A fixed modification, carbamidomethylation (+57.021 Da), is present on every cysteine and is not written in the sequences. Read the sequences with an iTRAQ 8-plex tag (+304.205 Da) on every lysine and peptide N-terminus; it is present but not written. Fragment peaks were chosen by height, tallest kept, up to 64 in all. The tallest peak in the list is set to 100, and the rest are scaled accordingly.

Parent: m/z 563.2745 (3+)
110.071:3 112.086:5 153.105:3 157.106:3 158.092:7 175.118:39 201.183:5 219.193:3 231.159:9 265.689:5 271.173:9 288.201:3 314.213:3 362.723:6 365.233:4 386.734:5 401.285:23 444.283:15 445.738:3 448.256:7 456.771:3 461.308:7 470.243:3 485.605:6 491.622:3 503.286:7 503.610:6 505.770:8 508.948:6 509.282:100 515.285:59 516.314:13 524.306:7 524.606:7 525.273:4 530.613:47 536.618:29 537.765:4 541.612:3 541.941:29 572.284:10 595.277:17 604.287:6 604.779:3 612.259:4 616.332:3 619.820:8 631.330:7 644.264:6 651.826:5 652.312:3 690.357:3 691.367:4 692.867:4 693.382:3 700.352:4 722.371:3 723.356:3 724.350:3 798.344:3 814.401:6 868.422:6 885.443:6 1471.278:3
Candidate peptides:
- RPM(ox)ANS(ph)DDLLR 99%
Elemental formula: C59[13C]7H115N21[15N]O25PS
Explained intensity: 40%
Cleavages seen: 7 of 10
Measured neutral mass: 1686.802 Da
Fragment matches:
- 530.613: parent-98(3+)
- 175.118: y(1)
- 541.941: parent-64(3+)
- 401.285: y(3)
- 595.277: b(8)-98(2+)
- 516.314: y(4)
- 231.159: b(1)(2+)
- 271.173: y(2)-17
- 158.092: y(1)-17
- 631.330: y(5)
- 461.308: b(1)
- 885.443: y(8)-98
- 644.264: b(8)(2+)
- 814.401: y(7)-98
- 651.826: b(9)-98(2+)
- 112.086: R-17 immonium
- 700.352: y(6)-98
- 537.765: b(7)-98(2+)
- 288.201: y(2)
- 157.106: y(1)-18
- 798.344: y(6)
- 445.738: b(5)(2+)

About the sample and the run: The sample under study is from Phaeodactylum tricornutum. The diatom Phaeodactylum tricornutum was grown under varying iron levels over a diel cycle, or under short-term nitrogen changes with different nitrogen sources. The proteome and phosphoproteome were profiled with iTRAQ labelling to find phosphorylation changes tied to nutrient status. Recorded for this sample: material: cells. Peptides were generated by digestion with trypsin. Instrument of acquisition: LTQ Orbitrap Velos.